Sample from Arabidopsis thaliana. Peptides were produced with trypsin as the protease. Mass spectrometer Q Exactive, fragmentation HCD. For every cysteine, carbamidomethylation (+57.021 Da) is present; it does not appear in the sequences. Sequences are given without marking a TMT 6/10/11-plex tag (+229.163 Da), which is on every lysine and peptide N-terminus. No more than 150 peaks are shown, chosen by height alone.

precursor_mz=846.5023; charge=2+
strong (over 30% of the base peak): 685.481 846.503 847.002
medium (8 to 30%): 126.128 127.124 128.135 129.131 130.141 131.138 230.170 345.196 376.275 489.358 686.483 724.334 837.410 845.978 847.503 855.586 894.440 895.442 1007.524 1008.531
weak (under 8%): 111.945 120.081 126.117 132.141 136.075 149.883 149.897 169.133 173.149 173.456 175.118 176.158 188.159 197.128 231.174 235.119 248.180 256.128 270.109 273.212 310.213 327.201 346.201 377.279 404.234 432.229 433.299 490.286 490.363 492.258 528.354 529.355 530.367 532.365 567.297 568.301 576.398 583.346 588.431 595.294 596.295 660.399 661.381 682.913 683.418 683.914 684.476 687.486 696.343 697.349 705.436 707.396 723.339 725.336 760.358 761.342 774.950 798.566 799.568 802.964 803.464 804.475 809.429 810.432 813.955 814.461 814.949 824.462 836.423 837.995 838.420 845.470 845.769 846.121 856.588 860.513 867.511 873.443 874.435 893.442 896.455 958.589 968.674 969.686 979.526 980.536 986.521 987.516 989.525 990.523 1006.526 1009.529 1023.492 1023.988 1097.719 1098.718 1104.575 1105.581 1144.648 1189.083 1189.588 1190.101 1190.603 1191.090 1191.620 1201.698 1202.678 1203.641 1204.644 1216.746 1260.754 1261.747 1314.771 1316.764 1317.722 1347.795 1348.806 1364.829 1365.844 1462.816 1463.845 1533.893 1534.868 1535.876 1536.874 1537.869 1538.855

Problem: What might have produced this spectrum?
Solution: DSYEIGLPVIK (almost certain, 99%)

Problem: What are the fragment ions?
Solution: {"126.117": "reporter", "126.128": "reporter", "127.124": "reporter", "128.135": "reporter", "129.131": "reporter", "130.141": "reporter", "131.138": "reporter", "132.141": "reporter+i", "136.075": "imm(Y)", "169.133": "internal PV-CO", "197.128": "internal PV", "230.170": "intact tag", "231.174": "intact tag+i", "310.213": "internal LPV", "345.196": "b1", "346.201": "b1+i", "376.275": "y1", "377.279": "y1+i", "404.234": "a2", "432.229": "b2", "489.358": "y2", "490.363": "y2+i", "567.297": "a3", "568.301": "a3+i", "588.431": "y3", "595.294": "b3", "596.295": "b3+i", "685.481": "y4", "686.483": "y4+i", "687.486": "y4+2i", "696.343": "a4", "697.349": "a4+i", "724.334": "b4", "725.336": "b4+i", "798.566": "y5", "799.568": "y5+i", "809.429": "a5", "810.432": "a5+i", "837.410": "b5", "837.995": "p-NH3²⁺", "838.420": "b5+i", "846.503": "p²⁺", "847.002": "p²⁺+i", "847.503": "p²⁺+2i", "855.586": "y6", "856.588": "y6+i", "894.440": "b6", "895.442": "b6+i", "968.674": "y7", "969.686": "y7+i", "979.526": "a7", "980.536": "a7+i", "989.525": "b7-H2O", "990.523": "b7-H2O+i", "1007.524": "b7", "1008.531": "b7+i", "1009.529": "b7+2i", "1097.719": "y8", "1098.718": "y8+i", "1104.575": "b8", "1105.581": "b8+i", "1203.641": "b9", "1204.644": "b9+i", "1347.795": "y10", "1348.806": "y10+i"}

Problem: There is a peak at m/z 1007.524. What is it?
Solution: You are looking at b7 at m/z 1007.524, which corresponds to the first 7 residues (DSYEIGL), charge 1+.

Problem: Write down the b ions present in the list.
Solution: b1, b2, b3, b4, b5, b6, b7, b8 and b9.

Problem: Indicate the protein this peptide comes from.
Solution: Probable caffeoyl-CoA O-methyltransferase At4g26220 (At4g26220, Q9C5D7), residues 101 to 111.

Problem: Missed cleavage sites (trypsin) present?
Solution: No.